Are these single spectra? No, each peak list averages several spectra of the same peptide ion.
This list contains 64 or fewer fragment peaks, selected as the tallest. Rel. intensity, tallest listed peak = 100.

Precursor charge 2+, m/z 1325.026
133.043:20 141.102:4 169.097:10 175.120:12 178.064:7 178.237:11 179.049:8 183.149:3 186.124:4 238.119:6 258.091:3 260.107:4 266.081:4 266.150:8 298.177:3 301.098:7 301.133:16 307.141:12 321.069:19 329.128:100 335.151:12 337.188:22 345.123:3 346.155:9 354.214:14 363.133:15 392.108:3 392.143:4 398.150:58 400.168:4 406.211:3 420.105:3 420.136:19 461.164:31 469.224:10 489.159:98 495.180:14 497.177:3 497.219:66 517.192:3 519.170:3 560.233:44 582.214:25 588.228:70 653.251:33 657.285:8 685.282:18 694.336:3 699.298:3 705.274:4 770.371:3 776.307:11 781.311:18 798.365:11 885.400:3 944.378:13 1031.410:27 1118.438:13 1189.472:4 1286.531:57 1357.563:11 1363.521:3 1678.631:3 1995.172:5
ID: PAC[+57.0215]C[+57.0215]VPISSC[+57.0215]C[+57.0215]APASSYQASC[+57.0215]C[+57.0215]R (confidence 99%)
PTMs: carbamidomethylation on C3, carbamidomethylation on C4, carbamidomethylation on C10, carbamidomethylation on C11, carbamidomethylation on C21 and carbamidomethylation on C22
Chemical formula: C103H165N33O37S6
Matched intensity: 70%
Cleavages seen: 19 of 22
Order not fixed by the main ion series: P1-A2, S9-C11
Identified fragments:
175.12: y1 +R
335.15: y2 +C[+57.0215]
495.18: y3 +C[+57.0215]
582.21: y4 +S
653.25: y5 +A
781.31: y6 +Q
944.38: y7 +Y
1031.41: y8 +S
1118.44: y9 +S
1189.47: y10 +A
1286.53: y11 +P
1357.56: y12 +A
169.10: b2 +PA
329.13: b3 +C[+57.0215]
489.16: b4 +C[+57.0215]
588.23: b5 +V
685.28: b6 +P
798.37: b7 +I
885.40: b8 +S
1363.52: b12
141.10: a2
301.13: a3
461.16: a4
560.23: a5
657.29: a6
770.37: a7
260.11: internal C[+57.0215]V
298.18: internal PIS
321.07: internal C[+57.0215]C[+57.0215]
392.11: internal AC[+57.0215]C[+57.0215]
400.17: internal C[+57.0215]APA
420.14: internal C[+57.0215]C[+57.0215]V
517.19: internal C[+57.0215]C[+57.0215]VP
705.27: internal PISSC[+57.0215]C[+57.0215]
133.04: imm C(cam)

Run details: The sample originates from Homo sapiens. The fragments were produced by HCD.